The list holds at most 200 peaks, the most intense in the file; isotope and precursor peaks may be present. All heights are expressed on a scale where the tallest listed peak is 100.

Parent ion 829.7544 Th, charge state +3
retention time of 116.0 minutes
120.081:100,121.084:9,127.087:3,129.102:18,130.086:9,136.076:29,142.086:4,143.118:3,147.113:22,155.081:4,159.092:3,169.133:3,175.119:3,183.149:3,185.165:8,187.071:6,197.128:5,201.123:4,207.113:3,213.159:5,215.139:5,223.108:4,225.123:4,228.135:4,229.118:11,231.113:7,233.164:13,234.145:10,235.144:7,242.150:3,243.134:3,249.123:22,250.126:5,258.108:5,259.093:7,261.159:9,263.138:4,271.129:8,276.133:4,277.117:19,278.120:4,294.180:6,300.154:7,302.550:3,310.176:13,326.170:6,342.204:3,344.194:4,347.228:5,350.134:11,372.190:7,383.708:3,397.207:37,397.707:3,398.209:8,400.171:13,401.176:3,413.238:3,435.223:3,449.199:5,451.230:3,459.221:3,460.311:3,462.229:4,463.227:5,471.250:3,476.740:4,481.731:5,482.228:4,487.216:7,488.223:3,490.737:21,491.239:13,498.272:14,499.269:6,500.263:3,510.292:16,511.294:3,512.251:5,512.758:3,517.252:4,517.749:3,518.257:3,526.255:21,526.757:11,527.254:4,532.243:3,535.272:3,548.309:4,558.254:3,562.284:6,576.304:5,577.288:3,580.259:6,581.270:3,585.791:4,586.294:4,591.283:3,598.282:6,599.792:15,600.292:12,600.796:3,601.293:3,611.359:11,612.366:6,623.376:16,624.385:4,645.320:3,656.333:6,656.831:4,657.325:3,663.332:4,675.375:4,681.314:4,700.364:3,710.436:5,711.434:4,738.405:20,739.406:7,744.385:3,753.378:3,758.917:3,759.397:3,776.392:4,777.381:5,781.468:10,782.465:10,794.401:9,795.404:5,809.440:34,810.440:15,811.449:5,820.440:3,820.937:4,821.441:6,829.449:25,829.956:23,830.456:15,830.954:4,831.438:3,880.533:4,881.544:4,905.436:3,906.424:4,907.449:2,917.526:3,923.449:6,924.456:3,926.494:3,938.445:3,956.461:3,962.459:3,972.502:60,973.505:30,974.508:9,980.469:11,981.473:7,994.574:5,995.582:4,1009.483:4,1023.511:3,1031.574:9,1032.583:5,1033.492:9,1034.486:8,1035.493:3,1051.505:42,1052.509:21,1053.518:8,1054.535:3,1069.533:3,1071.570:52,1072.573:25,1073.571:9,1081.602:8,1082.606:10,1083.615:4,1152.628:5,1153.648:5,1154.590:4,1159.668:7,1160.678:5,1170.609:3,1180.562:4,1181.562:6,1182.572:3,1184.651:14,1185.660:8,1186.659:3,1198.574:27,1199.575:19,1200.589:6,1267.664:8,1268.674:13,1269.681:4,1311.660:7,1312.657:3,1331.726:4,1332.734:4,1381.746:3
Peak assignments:
147.113: y1 +K
310.176: y2 +Y
397.207: y3 +S
510.292: y4 +L
623.376: y5 +L
738.405: y6 +D
809.440: y7 +A
972.502: y8 +Y
1071.570: y9 +V
1184.651: y10 +I
1331.726: y11 +F
187.071: b1 +(cam)-E
300.154: b2 +I
532.243: b4 +MT
129.102: y1-H2O
130.086: y1-NH3
1054.535: y9-NH3
258.108: internal EGA
276.133: internal GAF
326.170: internal PVE
342.204: internal DLL
350.134: internal YAD
413.238: internal ADLL
449.199: internal VYAD
601.293: internal PVEGAF
120.081: imm(F)
136.076: imm(Y)
121.084: imm(F) iso1
398.209: y3 iso1
511.294: y4 iso1
624.385: y5 iso1
739.406: y6 iso1
810.440: y7 iso1
811.449: y7 iso2
973.505: y8 iso1
974.508: y8 iso2
1072.573: y9 iso1
1073.571: y9 iso2
1185.660: y10 iso1
1186.659: y10 iso2
1332.734: y11 iso1
Possible peptides: {"(cam)-EIMTNGPVEGAFIVYADLLSYK": "probable, 85%", "something else": "unlikely, 15%"}
Theoretical neutral mass: 2486.2403 Da | Order not shown by the fragments: M3-T4, N5-A11

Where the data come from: Sample: Tenebrio molitor. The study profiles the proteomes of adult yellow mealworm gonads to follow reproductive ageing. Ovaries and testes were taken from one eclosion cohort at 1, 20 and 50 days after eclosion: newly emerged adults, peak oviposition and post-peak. Recorded for this sample: material: ovary; time: 1 days post-eclosion. Digestion enzyme: trypsin. Instrument = Q Exactive HF; fragmentation = HCD.